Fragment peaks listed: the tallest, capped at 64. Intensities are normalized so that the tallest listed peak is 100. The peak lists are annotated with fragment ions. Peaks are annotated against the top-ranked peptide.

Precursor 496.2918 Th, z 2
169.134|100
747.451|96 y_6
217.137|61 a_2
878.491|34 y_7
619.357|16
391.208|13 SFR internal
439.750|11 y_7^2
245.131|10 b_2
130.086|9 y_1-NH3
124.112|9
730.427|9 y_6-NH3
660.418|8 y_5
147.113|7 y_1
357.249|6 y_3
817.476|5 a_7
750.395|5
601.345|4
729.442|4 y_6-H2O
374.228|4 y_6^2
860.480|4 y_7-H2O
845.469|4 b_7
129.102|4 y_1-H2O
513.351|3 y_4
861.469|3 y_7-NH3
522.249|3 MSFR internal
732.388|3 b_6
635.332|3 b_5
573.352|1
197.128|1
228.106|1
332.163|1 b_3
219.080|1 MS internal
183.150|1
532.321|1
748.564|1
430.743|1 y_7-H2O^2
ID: LMSFRPIK
Probability correct: 0.99
Theoretical neutral mass: 990.5685 Da | Precursor error: +0.6 ppm | Explained intensity: 69% | Bonds covered: 7 of 7 | Protein: Beta-crystallin B1 (CRYBB1, P07318) | Protein's organism: Bos taurus | Order taken from the database: none

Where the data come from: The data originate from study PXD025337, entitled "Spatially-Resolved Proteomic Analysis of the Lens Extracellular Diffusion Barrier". The biological source of the sample is Bos taurus. The study characterises proteins that may form the extracellular diffusion barrier in the bovine lens. Three regions of the lens cortex, defined by dye penetration, were isolated by laser capture microdissection. Soluble and insoluble protein fractions from each region were compared by quantitative proteomics. Sample details: material: lens cortex (laser capture microdissected). Enzyme: trypsin. The fragmentation method was HCD, and the measurements were made on Q Exactive Plus.